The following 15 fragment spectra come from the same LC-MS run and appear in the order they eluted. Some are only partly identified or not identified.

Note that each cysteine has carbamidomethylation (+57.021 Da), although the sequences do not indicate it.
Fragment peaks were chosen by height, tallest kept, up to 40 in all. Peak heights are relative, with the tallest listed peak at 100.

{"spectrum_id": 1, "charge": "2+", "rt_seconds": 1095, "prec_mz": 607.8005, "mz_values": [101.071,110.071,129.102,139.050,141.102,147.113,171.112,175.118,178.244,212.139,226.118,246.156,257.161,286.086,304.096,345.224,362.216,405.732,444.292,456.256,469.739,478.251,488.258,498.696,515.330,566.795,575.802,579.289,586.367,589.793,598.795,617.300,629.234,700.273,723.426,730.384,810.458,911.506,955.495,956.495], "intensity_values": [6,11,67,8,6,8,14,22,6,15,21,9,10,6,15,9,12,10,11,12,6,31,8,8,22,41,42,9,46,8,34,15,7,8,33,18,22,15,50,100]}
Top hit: [Acetyl]-GGM[Oxidation]TSHAAVVAR
Probability correct: 65%
Fragment annotation: {"Imm-H": 110.071, "b2-H2O": 139.050, "y1": 175.118, "y2": 246.156, "b3-H2O": 286.086, "b3": 304.096, "y3": 345.224, "y7^2": 362.216, "y8^2": 405.732, "y4": 444.292, "y9^2": 456.256, "y5": 515.330, "precursor-CH4SO^2": 575.802, "y6": 586.367, "precursor-H2O^2": 598.795, "b6": 629.234, "b7": 700.273, "y7": 723.426, "y8": 810.458, "y9": 911.506}

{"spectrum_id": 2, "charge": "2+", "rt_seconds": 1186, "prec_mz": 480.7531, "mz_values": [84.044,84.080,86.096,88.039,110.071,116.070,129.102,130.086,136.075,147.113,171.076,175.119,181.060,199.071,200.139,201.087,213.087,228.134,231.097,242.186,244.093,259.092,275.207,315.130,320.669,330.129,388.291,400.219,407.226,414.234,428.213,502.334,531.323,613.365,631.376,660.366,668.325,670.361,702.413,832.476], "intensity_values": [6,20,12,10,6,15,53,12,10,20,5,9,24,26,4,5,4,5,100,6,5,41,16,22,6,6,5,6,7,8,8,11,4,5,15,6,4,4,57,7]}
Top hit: unidentified

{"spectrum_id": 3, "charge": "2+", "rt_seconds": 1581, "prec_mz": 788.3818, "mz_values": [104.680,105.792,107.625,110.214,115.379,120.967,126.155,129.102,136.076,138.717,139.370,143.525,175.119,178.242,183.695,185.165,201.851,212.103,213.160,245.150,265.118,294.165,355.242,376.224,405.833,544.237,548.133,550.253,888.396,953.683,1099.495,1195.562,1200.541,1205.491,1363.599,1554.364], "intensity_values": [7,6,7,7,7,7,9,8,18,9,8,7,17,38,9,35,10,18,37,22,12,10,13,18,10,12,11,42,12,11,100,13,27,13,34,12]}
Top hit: VIYTPNSE[Methyl]CSVHR
Probability correct: 35%
Fragment annotation: {"Imm-Y": 136.076, "y1": 175.119, "a2": 185.165, "int(PN)": 212.103, "b2": 213.160, "int(YT)": 265.118, "y2-H2O": 294.165, "b3": 376.224, "y9^2": 550.253, "y7": 888.396, "y9": 1099.495, "y10": 1200.541, "y11": 1363.599}

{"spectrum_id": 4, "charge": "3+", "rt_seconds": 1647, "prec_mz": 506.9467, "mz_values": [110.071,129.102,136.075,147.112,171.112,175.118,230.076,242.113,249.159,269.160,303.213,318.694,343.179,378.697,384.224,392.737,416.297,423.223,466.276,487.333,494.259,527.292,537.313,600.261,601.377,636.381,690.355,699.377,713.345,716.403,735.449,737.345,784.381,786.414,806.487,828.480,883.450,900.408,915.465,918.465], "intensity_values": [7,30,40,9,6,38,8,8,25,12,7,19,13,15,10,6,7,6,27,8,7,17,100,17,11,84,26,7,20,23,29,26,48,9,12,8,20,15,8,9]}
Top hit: [Delta:H(2)C(2)]-SQDKDLAVVAYKR
Probability correct: 85%
Calculated mass: 1517.8202 Da
Intensity explained: 61%
Fragment annotation: {"Imm-Y": 136.075, "int(AV)": 171.112, "y1": 175.118, "b2": 242.113, "y4^2": 269.160, "y2": 303.213, "y5^2": 318.694, "y3": 466.276, "y4": 537.313, "b5": 600.261, "y5": 636.381, "b6": 713.345, "y6": 735.449, "b7": 784.381, "y7": 806.487, "b8": 883.450}

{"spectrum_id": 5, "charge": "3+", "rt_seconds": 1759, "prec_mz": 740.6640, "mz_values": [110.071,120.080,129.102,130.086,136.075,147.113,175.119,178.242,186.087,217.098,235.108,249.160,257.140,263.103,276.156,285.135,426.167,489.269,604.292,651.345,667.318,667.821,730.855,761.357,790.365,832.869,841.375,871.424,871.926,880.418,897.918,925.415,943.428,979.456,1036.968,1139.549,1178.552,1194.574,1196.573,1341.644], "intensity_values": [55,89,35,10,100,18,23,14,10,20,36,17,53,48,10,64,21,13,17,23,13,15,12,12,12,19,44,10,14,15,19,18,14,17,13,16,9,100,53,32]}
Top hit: FDYICSTHGPVW[Oxidation]HDNVEK
Probability correct: 65%
Alternatives: FDYICSTHGPVWH[Oxidation]DNVEK [10%]
Positional isomers that this scan does not fully resolve.
Fragment annotation (first sequence): {"Imm-H": 110.071, "Imm-F": 120.080, "y1-H2O": 129.102, "y1-NH3": 130.086, "Imm-Y": 136.075, "y1": 147.113, "a2": 235.108, "b2": 263.103, "y2": 276.156, "b3": 426.167, "y4": 489.269, "y5": 604.292, "y11^2": 667.318, "y11^2 M+1": 667.821, "y13^2": 761.357, "y14-NH3^2": 832.869, "y14^2": 841.375, "y15^2": 897.918, "y7-H2O": 925.415, "y7": 943.428, "y16^2": 979.456, "y17^2": 1036.968, "y9": 1139.549, "y10-H2O": 1178.552, "y10": 1196.573}

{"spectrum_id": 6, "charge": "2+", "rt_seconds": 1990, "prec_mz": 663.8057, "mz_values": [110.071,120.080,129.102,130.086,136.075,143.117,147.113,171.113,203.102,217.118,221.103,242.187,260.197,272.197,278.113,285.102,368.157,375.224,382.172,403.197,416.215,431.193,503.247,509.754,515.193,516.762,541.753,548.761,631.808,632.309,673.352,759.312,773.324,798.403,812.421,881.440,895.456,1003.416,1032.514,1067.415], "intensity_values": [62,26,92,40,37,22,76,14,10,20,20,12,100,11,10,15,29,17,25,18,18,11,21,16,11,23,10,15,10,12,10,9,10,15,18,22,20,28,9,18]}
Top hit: TEHM[Oxidation]FFE[Methyl]DLK
Probability correct: 80%
Fragment annotation: {"Imm-H": 110.071, "Imm-F": 120.080, "y1-H2O": 129.102, "y1-NH3": 130.086, "y1": 147.113, "a2": 203.102, "y2-H2O": 242.187, "y2": 260.197, "int(HM[Oxidation])": 285.102, "b3": 368.157, "y3": 375.224, "b4": 515.193, "y8-CH4SO^2": 516.762, "y8^2": 548.761, "precursor-CH4SO^2": 631.808, "precursor-CH4SO^2 M+1": 632.309, "y6": 812.421, "y7-CH4SO": 895.456, "b8-CH4SO": 1003.416, "y8-CH4SO": 1032.514, "b8": 1067.415}

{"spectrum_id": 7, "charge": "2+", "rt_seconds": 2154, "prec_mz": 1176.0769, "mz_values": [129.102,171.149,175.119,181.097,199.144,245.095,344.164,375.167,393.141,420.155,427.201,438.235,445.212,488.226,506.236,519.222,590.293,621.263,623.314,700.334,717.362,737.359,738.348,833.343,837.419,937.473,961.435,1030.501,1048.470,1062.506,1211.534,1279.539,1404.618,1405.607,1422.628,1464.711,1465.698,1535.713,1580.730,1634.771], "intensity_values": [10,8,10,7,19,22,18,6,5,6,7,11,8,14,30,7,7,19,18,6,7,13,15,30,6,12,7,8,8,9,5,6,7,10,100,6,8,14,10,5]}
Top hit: KVPM[Oxidation]VTVDGQ[Deamidated]DNITVNGQGSFK
Probability correct: 30%
Alternatives: KVPM[Oxidation]VTVDGQDNITVN[Deamidated]GQGSFK [30%]; KVPM[Oxidation]VTVDGQDN[Deamidated]ITVNGQGSFK [25%]
Positional isomers that this scan does not fully resolve.
Fragment annotation (first sequence): {"y1-H2O": 129.102, "y4": 438.235, "y6": 623.314, "y7": 737.359, "y9": 937.473, "y20-CH4SO^2": 1030.501, "y20^2": 1062.506, "y14": 1465.698, "y15": 1580.730}

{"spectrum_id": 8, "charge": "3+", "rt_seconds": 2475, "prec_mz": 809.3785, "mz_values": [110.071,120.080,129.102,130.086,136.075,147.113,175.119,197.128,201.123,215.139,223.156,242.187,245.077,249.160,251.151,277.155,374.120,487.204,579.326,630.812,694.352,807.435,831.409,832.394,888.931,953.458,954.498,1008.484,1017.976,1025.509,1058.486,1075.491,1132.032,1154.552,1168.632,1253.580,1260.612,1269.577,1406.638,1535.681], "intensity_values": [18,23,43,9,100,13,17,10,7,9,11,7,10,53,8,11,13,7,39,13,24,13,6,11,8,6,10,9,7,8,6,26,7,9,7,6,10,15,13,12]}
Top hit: YLDEELKEHDEW[Dioxidation]IDGYLAR
Probability correct: 90%
Formula: C108H156N26O38
Calculated mass: 2425.1074 Da
Intensity explained: 70%
Fragment annotation: {"Imm-H": 110.071, "Imm-Y": 136.075, "y1": 175.119, "int(LK)": 242.187, "int(DE)": 245.077, "a2": 249.160, "b2": 277.155, "int(DEE)": 374.120, "int(LDEE)": 487.204, "y5": 579.326, "y6": 694.352, "y7": 807.435, "y13^2": 832.394, "y14^2": 888.931, "y15^2": 953.458, "y8-NH3": 1008.484, "y16^2": 1017.976, "y8": 1025.509, "y17^2": 1075.491, "y18^2": 1132.032, "y9": 1154.552, "y10": 1269.577, "y11": 1406.638, "y12": 1535.681}

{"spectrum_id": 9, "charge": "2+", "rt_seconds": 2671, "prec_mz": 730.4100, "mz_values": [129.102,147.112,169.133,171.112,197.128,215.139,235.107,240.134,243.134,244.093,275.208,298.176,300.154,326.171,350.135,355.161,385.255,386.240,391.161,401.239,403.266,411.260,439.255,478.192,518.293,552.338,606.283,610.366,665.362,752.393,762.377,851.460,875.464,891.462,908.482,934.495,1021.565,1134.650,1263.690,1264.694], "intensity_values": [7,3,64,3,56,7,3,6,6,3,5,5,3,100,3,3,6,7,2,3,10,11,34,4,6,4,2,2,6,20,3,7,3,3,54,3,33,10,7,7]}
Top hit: [Delta:H(2)C(2)]-GLEIIGVSFDQKK
Probability correct: 85%
Calculated mass: 1458.8082 Da
Intensity explained: 95%
Fragment annotation: {"y1-H2O": 129.102, "y1": 147.112, "a2": 169.133, "int(IG)": 171.112, "b2": 197.128, "int(LE-CO)": 215.139, "int(SF)": 235.107, "int(LE)": 243.134, "int(DQ)": 244.093, "y2": 275.208, "a3": 298.176, "b3": 326.171, "int(SFD)": 350.135, "y3-H2O": 385.255, "y3-NH3": 386.240, "int(FDQ)": 391.161, "y3": 403.266, "a4": 411.260, "b4": 439.255, "int(SFDQ)": 478.192, "y4": 518.293, "b5": 552.338, "y5": 665.362, "y6": 752.393, "y7": 851.460, "y8-NH3": 891.462, "y8": 908.482, "y9": 1021.565, "y10": 1134.650, "y11": 1263.690, "y11 M+1": 1264.694}

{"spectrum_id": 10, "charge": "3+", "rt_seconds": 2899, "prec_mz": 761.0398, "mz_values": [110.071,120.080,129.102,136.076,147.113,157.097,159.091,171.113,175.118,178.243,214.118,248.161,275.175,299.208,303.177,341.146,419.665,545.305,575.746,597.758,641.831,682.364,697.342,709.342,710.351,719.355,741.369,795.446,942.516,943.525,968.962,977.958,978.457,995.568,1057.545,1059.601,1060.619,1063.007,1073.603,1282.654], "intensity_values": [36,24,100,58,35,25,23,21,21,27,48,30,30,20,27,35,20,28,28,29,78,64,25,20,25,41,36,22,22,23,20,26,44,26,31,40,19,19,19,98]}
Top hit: GVGLAASEDPTWPTTLNTLATK with a calcium ion in place of two protons (+37.947 Da) (unlocalised)
Probability correct: 40%
Fragment annotation: {"a2": 129.102, "y1": 147.113, "b2": 157.097, "Imm-W": 159.091, "b3": 214.118, "y2": 248.161, "y18-H2O^2": 968.962, "y18^2": 977.958, "y18^2 M+1": 978.457, "y10": 1059.601, "y20^2": 1063.007}

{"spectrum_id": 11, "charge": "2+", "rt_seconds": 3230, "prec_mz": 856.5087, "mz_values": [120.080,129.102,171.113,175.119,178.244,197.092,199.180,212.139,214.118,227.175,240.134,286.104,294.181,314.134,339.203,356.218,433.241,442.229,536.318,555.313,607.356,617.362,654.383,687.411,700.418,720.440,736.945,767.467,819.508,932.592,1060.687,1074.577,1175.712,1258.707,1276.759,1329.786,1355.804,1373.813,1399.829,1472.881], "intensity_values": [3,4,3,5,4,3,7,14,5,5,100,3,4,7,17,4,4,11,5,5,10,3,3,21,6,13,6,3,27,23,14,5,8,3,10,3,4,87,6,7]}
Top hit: [Delta:H(2)C(2)]-VNVPTDKIVLATIFR
Probability correct: 85%
Calculated mass: 1711.0032 Da
Intensity explained: 86%
Fragment annotation: {"Imm-F": 120.080, "y1": 175.119, "a2": 212.139, "int(NV)": 214.118, "b2": 240.134, "int(PTD)": 314.134, "b3": 339.203, "int(ATIF)": 433.241, "int(PTDK)": 442.229, "y4": 536.318, "int(PTDKI)": 555.313, "y5": 607.356, "int(PTDKIV)": 654.383, "y12^2": 687.411, "y6": 720.440, "y13^2": 736.945, "y7": 819.508, "y8": 932.592, "y9": 1060.687, "y10": 1175.712, "y11": 1276.759, "y12-H2O": 1355.804, "y12": 1373.813, "y13": 1472.881}

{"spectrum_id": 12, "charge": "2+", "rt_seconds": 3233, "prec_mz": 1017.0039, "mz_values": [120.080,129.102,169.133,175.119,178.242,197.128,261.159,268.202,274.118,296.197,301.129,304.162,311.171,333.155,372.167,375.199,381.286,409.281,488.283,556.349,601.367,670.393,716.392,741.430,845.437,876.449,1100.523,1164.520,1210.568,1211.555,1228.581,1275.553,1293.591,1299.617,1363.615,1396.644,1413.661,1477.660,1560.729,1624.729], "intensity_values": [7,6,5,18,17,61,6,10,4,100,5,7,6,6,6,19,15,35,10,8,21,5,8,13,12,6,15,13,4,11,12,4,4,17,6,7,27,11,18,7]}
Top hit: [Delta:H(2)C(2)]-LGVLFNAQM[Oxidation]GDEDLLAER
Probability correct: 90%
Calculated mass: 2031.9935 Da
Intensity explained: 87%
Fragment annotation: {"Imm-F": 120.080, "a2": 169.133, "y1": 175.119, "b2": 197.128, "int(LF)": 261.159, "a3": 268.202, "b3": 296.197, "y2": 304.162, "int(FNA)": 333.155, "y3": 375.199, "a4": 381.286, "b4": 409.281, "y4": 488.283, "b5": 556.349, "y5": 601.367, "b6": 670.393, "y6": 716.392, "b7": 741.430, "y7": 845.437, "y10-CH4SO": 1100.523, "y10": 1164.520, "y11-CH4SO": 1228.581, "y11-NH3": 1275.553, "y12-CH4SO": 1299.617, "y12": 1363.615, "y13-CH4SO": 1413.661, "y13": 1477.660, "y14-CH4SO": 1560.729, "y14": 1624.729}

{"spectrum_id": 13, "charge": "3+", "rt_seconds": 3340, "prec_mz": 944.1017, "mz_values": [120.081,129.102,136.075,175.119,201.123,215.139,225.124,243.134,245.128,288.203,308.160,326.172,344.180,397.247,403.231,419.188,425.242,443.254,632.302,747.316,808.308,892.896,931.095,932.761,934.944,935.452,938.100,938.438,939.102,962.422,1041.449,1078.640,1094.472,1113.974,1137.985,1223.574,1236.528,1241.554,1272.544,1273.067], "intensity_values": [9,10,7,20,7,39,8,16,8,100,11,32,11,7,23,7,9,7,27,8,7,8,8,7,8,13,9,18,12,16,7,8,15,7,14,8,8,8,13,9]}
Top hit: ELTVLSSSLTPPFTIEDNTDGGDDLR with a calcium ion in place of two protons (+37.947 Da) (unlocalised)
Probability correct: 40%
Fragment annotation: {"Imm-F": 120.081, "y1": 175.119, "int(TV)": 201.123, "a2": 215.139, "b2-H2O": 225.124, "b2": 243.134, "int(PF)": 245.128, "y2": 288.203, "b3-H2O": 326.172, "b3": 344.180, "y3": 403.231, "b4-H2O": 425.242, "b4": 443.254, "y6": 632.302, "y7": 747.316, "precursor-H2O^3": 938.100, "precursor-NH3^3": 938.438, "y9": 962.422, "y20^2": 1094.472, "y21^2": 1137.985}

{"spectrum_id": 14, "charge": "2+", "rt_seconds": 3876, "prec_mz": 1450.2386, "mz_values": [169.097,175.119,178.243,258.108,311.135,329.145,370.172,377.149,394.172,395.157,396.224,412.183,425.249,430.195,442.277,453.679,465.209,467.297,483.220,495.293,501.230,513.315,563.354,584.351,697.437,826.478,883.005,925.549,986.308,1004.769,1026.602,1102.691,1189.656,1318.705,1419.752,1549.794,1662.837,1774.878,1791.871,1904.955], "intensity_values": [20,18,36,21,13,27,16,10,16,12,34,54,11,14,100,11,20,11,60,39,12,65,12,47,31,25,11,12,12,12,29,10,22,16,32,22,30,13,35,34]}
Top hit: [Acetyl]-TNATAPAINVLENETEYTVELAAPGLR
Probability correct: 80%
Fragment annotation: {"int(AP)": 169.097, "y1": 175.119, "b2": 258.108, "b3-H2O": 311.135, "b3": 329.145, "int(PAIN)": 396.224, "b4-H2O": 412.183, "y4-NH3": 425.249, "b4": 430.195, "y4": 442.277, "b5-H2O": 483.220, "int(PAINV)": 495.293, "b5": 501.230, "y5": 513.315, "y6": 584.351, "y7": 697.437, "y8": 826.478, "y9": 925.549, "y10": 1026.602, "y11": 1189.656, "y12": 1318.705, "y13": 1419.752, "y15": 1662.837, "y16": 1791.871, "y17": 1904.955}

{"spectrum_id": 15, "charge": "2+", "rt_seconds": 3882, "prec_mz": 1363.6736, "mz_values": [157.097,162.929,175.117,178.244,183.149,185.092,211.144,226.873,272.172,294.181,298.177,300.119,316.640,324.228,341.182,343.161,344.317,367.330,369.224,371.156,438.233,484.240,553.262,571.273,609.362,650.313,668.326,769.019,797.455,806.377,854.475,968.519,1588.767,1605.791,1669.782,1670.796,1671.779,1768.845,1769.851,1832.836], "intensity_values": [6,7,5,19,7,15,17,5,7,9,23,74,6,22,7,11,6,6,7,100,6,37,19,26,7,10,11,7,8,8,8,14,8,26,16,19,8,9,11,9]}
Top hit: [Delta:H(2)C(2)]-SADAISPLIYPDLM[Oxidation]NDNGFATALFK
Probability correct: 90%
Calculated mass: 2725.3309 Da
Intensity explained: 81%
Fragment annotation: {"a2": 157.097, "int(PL-CO)": 183.149, "b2": 185.092, "int(PL)": 211.144, "y2": 294.181, "int(ISP)": 298.177, "b3": 300.119, "int(PLI)": 324.228, "a4": 343.161, "b4": 371.156, "b5": 484.240, "b6-H2O": 553.262, "b6": 571.273, "b7-H2O": 650.313, "b7": 668.326, "y7": 797.455, "y8": 854.475, "y9": 968.519, "y15-CH4SO": 1605.791, "y15": 1669.782, "y15 M+1": 1670.796, "y16-CH4SO": 1768.845, "y16-CH4SO M+1": 1769.851, "y16": 1832.836}

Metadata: Taxonomy: Prevotella intermedia ATCC 25611 = DSM 20706. Recorded for this sample: strain: ATCC 25611; medium: brain-heart infusion and tryptic soy broth with hemin, vitamin K and cysteine; time: 24 h growth. Digested with trypsin. Note that the instrument was Orbitrap Fusion Lumos.